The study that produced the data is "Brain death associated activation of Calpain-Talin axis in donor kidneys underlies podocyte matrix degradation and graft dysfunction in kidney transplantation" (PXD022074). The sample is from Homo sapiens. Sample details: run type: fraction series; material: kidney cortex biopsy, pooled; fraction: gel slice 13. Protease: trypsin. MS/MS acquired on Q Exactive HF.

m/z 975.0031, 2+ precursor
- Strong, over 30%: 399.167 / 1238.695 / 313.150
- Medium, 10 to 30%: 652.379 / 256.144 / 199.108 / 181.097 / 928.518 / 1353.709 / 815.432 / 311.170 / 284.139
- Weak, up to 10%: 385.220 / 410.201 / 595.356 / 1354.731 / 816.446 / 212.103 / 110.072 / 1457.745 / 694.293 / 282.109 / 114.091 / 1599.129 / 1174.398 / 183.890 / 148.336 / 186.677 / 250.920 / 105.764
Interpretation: [+42.0106]-VGNPWDPNVLYGPLHTK
How sure: highly likely
Elemental formula: C91H133N23O25
Monoisotopic mass: 1947.9843 Da
Error: +3.8 ppm
Matched intensity: 90%
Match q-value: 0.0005
Source protein: Alpha-aminoadipic semialdehyde dehydrogenase (ALDH7A1, P49419)
Taxon: Homo sapiens
Measured neutral mass: 1947.992 Da
Order not fixed by the main ion series: V1-G2, P7-V9, P13-L14, H15-K17
Fragment annotation:
110.072,immonium H
114.091,a1
181.097,b2-H2O
199.108,b2
212.103,internal NP
256.144,internal PW-CO
284.139,internal PW
311.170,internal PNV
313.150,b3
385.220,y3
399.167,internal PWD
410.201,b4
595.356,y5
652.379,y6
694.293,b6-NH3
815.432,y7
928.518,y8
1238.695,y11
1353.709,y12